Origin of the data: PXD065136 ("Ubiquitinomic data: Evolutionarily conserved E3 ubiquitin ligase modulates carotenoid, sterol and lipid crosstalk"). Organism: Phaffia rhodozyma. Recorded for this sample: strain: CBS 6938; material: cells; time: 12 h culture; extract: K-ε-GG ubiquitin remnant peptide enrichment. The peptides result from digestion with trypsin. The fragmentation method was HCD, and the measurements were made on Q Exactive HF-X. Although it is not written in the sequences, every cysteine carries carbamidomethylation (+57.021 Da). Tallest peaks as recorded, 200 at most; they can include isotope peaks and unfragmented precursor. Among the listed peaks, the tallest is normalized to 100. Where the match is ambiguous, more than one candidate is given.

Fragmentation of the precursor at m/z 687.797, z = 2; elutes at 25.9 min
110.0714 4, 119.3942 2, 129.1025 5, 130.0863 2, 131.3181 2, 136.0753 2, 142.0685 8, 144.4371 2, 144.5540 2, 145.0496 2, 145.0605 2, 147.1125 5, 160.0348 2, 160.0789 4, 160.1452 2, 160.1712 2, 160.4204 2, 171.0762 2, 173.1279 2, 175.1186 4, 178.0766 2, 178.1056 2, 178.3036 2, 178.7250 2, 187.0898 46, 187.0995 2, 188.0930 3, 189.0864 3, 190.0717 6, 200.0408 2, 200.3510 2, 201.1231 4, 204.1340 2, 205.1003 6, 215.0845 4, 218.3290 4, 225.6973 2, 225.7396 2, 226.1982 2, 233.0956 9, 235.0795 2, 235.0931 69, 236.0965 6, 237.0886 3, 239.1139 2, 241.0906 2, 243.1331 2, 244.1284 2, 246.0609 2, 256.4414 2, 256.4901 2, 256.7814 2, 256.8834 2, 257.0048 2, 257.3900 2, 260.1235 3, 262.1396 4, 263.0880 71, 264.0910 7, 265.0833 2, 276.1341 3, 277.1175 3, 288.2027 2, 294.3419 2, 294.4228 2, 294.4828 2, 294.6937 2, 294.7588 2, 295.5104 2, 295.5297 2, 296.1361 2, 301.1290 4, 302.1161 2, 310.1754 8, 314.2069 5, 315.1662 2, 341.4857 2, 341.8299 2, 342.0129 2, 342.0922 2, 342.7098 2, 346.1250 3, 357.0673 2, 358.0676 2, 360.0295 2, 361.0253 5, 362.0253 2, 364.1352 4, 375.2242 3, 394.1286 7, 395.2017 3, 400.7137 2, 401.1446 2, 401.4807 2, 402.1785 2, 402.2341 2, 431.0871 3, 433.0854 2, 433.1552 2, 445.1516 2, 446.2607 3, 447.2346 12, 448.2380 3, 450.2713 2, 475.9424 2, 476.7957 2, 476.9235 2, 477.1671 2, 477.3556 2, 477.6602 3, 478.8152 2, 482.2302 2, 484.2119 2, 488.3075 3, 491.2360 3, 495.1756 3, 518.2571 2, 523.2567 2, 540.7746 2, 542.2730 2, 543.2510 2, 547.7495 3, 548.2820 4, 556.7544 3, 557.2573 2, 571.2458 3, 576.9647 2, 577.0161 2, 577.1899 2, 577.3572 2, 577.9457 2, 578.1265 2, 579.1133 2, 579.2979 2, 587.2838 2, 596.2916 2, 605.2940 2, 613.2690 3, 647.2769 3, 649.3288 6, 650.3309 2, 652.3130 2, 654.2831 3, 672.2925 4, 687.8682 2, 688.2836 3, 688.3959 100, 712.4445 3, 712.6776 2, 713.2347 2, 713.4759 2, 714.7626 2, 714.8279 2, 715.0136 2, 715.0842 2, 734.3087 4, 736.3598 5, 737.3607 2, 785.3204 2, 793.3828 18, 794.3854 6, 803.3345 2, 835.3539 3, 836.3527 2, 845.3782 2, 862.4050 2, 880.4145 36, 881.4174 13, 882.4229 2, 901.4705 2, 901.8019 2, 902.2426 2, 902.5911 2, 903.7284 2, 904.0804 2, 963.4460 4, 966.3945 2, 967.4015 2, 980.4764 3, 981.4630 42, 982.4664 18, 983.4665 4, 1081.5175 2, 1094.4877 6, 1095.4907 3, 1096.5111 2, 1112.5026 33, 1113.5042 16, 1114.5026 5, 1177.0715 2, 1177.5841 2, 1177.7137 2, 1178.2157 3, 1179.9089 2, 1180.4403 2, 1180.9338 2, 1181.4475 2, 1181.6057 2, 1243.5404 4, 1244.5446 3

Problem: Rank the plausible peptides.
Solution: MMMTSGSTTHYK - 99%

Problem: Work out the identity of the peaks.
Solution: 147.1125: y1, 310.1754: y2, 447.2346: y3, 548.2820: y4, 649.3288: y5, 736.3598: y6, 793.3828: y7, 880.4145: y8, 981.4630: y9, 491.2360: y9++, 1112.5026: y10, 556.7544: y10++, 1243.5404: y11, 263.0880: b2, 394.1286: b3, 495.1756: b4, 129.1025: y1-H2O, 130.0863: y1-NH3, 862.4050: y8-H2O, 963.4460: y9-H2O, 482.2302: y9-H2O++, 1094.4877: y10-H2O, 547.7495: y10-H2O++, 613.2690: y11-H2O++, 477.1671: b4-H2O, 235.0931: a2, 145.0605: internal SG, 171.0762: internal TS-H2O, 189.0864: internal TS, 205.1003: internal MT-CO, 215.0845: internal MT-H2O, 233.0956: internal MT, 239.1139: internal TH, 301.1290: internal HY, 346.1250: internal MMT-H2O, 364.1352: internal MMT, 402.1785: internal THY, 110.0714: immonium H, 136.0753: immonium Y, 236.0965: a2 isotope, 264.0910: b2 isotope, 448.2380: y3 isotope, 557.2573: y10++ isotope, 650.3309: y5 isotope, 737.3607: y6 isotope, 794.3854: y7 isotope, 881.4174: y8 isotope, 882.4229: y8 2nd isotope, 982.4664: y9 isotope, 983.4665: y9 2nd isotope, 1095.4907: y10-H2O isotope, 1113.5042: y10 isotope, 1114.5026: y10 2nd isotope, 1244.5446: y11 isotope

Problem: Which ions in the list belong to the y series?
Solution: y1, y2, y3, y4, y5, y6, y7, y8, y9, y10 and y11.

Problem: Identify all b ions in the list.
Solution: b2, b3 and b4.

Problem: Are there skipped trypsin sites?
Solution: None were missed.